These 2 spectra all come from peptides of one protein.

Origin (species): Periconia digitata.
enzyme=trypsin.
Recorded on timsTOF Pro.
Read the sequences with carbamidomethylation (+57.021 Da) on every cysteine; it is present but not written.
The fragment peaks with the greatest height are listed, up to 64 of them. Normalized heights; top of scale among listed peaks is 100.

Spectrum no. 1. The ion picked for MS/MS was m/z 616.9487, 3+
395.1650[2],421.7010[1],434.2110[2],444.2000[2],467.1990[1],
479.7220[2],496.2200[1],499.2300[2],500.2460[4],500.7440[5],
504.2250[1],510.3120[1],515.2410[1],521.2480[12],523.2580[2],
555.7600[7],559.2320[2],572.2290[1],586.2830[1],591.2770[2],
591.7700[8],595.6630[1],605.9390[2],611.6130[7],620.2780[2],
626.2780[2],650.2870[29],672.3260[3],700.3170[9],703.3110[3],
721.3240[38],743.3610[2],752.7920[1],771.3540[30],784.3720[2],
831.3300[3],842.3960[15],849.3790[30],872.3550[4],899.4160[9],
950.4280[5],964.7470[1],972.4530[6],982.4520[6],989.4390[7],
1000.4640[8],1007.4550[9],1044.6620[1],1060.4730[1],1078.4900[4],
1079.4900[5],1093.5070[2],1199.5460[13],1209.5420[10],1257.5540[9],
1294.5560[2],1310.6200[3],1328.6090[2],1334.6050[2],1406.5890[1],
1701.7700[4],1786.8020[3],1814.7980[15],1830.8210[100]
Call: KDEAAGGAAAGTQAESMQR (99%)
Explained peaks:
434.2110: y(3)
521.2480: y(4)
650.2870: y(5)
721.3240: y(6)
849.3790: y(7)
950.4280: y(8)
1007.4550: y(9)
504.2250: y(9)^2
1078.4900: y(10)
1334.6050: y(14)
444.2000: b(4)
515.2410: b(5)
700.3170: b(8)
771.3540: b(9)
842.3960: b(10)
421.7010: b(10)^2
899.4160: b(11)
1000.4640: b(12)
500.7440: b(12)^2
1199.5460: b(14)
1328.6090: b(15)
703.3110: y(6)-18
467.1990: y(8)-17^2
989.4390: y(9)-18
1060.4730: y(10)-18
982.4520: b(12)-18
555.7600: b(13)-18^2
591.2770: b(14)-18^2
591.7700: b(14)-17^2
672.3260: a(8)
743.3610: a(9)

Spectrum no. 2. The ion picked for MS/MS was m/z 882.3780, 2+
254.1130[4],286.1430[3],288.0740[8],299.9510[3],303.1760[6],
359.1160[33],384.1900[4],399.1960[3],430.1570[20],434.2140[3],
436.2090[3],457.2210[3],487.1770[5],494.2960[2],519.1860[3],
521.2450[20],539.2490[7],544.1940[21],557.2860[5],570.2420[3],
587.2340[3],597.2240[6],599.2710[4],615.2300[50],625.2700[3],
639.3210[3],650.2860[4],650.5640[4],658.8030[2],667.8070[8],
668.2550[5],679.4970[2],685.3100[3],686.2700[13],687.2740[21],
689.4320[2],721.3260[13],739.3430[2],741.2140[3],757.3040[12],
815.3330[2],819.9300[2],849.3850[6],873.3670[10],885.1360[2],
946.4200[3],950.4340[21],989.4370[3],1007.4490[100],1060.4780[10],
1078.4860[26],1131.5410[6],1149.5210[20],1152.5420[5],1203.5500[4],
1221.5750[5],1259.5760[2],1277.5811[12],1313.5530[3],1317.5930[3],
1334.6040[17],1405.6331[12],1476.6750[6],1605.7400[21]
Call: (+43.01)-DEAAGGAAAGTQAESMQR (90%)
Explained peaks:
303.1760: y(2)
434.2140: y(3)
521.2450: y(4)
650.2860: y(5)
721.3260: y(6)
849.3850: y(7)
950.4340: y(8)
1007.4490: y(9)
1078.4860: y(10)
1149.5210: y(11)
1277.5811: y(13)
1334.6040: y(14)
667.8070: y(14)^2
1405.6331: y(15)
1476.6750: y(16)
1605.7400: y(17)
359.1160: b(3)
430.1570: b(4)
487.1770: b(5)
544.1940: b(6)
615.2300: b(7)
686.2700: b(8)
757.3040: b(9)
989.4370: y(9)-18
1060.4780: y(10)-18
1203.5500: y(12)-17
1259.5760: y(13)-18
1317.5930: y(14)-17
658.8030: y(14)-18^2
597.2240: b(7)-18
668.2550: b(8)-18
587.2340: a(7)
873.3670: precursor-18^2

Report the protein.
Tropomyosin (PDIGIT_LOCUS14794, A0A9W4USX4).

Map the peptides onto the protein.
KDEAAGGAAAGTQAESMQR (68-86), DEAAGGAAAGTQAESMQR (69-86).

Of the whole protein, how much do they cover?
Covered residues: 19/161 (12%).